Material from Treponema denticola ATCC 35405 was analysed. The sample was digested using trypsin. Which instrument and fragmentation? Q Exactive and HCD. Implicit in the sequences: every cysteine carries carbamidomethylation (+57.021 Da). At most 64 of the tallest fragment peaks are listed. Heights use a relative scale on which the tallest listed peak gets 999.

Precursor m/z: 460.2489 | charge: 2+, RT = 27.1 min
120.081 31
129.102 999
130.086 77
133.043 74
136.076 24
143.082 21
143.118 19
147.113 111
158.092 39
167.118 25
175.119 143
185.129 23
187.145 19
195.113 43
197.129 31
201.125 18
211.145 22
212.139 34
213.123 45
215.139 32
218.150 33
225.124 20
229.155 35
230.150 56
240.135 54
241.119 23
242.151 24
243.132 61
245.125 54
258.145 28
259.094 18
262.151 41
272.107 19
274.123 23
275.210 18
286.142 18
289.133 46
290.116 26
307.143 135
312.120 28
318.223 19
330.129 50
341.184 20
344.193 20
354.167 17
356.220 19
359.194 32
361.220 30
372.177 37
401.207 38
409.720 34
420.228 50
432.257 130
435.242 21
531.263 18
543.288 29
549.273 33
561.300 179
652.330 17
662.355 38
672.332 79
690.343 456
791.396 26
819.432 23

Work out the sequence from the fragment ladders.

Given a precursor m/z of 460.2489 and a charge of 2+, the neutral mass equals 918.483 Da.

Stepping through the y ions from the C-terminus, beginning from water plus a proton (19.018):
y1 147.113: +128.095 = K
y2 307.143: +160.030 = C(+57.02)
y3 420.228: +113.085 = L/I
y4 549.273: +129.045 = E
y5 662.355: +113.082 = L/I
y6 791.396: +129.041 = E
The last y ion falls 128.09 short of MH+, which corresponds to K

The spectrum matches KELELCK, whose calculated mass is 918.484 Da. The ladders do not distinguish L from I.

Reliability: 99%
Marked peaks:
129.102: y_1-18
130.086: y_1-17
133.043: imm. C(cam)
147.113: y_1
230.150: a_2
240.135: b_2-18
241.119: b_2-17
258.145: b_2
289.133: y_2-18
290.116: y_2-17
307.143: y_2
420.228: y_3
531.263: y_4-18
549.273: y_4
662.355: y_5
791.396: y_6